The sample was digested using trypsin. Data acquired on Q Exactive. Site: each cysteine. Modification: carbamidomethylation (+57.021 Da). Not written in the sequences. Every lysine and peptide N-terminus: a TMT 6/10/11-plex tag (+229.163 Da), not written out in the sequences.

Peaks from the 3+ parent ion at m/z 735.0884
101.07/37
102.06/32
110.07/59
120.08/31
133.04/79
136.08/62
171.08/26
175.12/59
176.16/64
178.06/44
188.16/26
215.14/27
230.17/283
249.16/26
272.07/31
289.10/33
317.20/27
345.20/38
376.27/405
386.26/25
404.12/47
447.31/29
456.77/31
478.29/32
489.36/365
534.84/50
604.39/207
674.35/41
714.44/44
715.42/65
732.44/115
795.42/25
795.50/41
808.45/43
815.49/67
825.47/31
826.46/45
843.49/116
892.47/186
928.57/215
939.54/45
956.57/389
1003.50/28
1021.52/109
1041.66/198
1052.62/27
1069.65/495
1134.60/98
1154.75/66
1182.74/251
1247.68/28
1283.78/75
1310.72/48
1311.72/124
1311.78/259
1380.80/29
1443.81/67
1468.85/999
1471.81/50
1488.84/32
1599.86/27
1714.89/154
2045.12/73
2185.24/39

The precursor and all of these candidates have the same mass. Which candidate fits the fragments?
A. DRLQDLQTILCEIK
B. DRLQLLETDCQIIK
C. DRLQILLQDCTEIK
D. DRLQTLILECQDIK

Final answer: D, DRLQTLILECQDIK.

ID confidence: very strong
Matched peaks: 376.27 y(1), 489.36 y(2), 604.39 y(3), 732.44 y(4), 892.47 y(5), 1021.52 y(6), 1134.60 y(7), 1247.68 y(8), 345.20 b(1), 843.49 b(5), 956.57 b(6), 1069.65 b(7), 1182.74 b(8), 1311.78 b(9), 1471.81 b(10), 1599.86 b(11), 1714.89 b(12), 714.44 y(4)-H2O, 715.42 y(4)-NH3, 1003.50 y(6)-H2O, 1443.81 y(10)-H2O, 825.47 b(5)-H2O, 826.46 b(5)-NH3, 939.54 b(6)-NH3, 1052.62 b(7)-NH3, 317.20 a(1), 815.49 a(5), 928.57 a(6), 1041.66 a(7), 1154.75 a(8), 1283.78 a(9), 215.14 int. TL, 289.10 int. CQ, 404.12 int. CQD, 101.07 imm(Q), 102.06 imm(E), 133.04 imm(C(cam)), 230.17 intact tag